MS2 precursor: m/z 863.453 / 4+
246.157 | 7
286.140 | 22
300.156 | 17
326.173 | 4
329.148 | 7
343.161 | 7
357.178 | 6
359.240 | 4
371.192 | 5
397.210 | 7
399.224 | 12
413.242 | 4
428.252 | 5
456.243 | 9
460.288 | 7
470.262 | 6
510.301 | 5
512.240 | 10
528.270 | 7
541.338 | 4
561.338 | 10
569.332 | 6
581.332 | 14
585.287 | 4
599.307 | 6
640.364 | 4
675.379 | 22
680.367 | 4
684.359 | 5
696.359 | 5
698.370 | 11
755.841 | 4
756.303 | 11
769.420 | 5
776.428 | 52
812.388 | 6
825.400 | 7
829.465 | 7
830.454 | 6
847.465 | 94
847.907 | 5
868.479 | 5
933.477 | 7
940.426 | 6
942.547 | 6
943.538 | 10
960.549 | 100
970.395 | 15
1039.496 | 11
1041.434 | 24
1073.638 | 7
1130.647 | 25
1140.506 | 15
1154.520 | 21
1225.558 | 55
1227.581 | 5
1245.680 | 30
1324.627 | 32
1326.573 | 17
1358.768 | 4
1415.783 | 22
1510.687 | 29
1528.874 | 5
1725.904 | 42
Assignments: y2+ (246.157), int(VDA) (286.140), int(DLA) (300.156), int(PDL) (326.173), int(GLDG) (343.161), int(DAVA) (357.178), y3+ (359.240), int(ADLA) (371.192), b4+ (397.210), int(VADL) (399.224), int(LAVE) (413.242), y4+ (460.288), int(PDLAD) (512.240), y5+ (561.338), b6+ (581.332), y6+ (675.379), b7+ (696.359), y7+ (776.428), b8+ (825.400), y16++ (829.465), y8+ (847.465), b9+ (940.426), y9-H2O+ (942.547), y9+ (960.549), b10+ (1039.496), y10+ (1073.638), y11+ (1130.647), b11+ (1154.520), b12+ (1225.558), y12+ (1245.680), b13+ (1324.627), y13+ (1358.768), y14+ (1415.783), b15+ (1510.687), y15+ (1528.874), p++ (1725.904)
Proposed peptides:
  IAPDLADEDVDAVADLAVELGLDGIIATNTTIAR, probability 99%
Formula: C149H248N38O55; Theoretical neutral mass: 3449.7777 Da; Explained intensity: 77%; Species: Streptomyces rimosus; Residues the ladder does not order: I1-D4, L5-A6, A14-D15, L16-V18, A33-R34

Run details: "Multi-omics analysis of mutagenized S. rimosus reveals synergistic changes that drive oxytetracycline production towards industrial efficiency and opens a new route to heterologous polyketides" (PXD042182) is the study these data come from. Sample species: Streptomyces rimosus subsp. rimosus. Sample details: material: cells. Digestion protease: trypsin. The mass spectrometer was Q Exactive HF. Processing: isotope clusters collapsed and converted to charge 1; other peaks left as measured.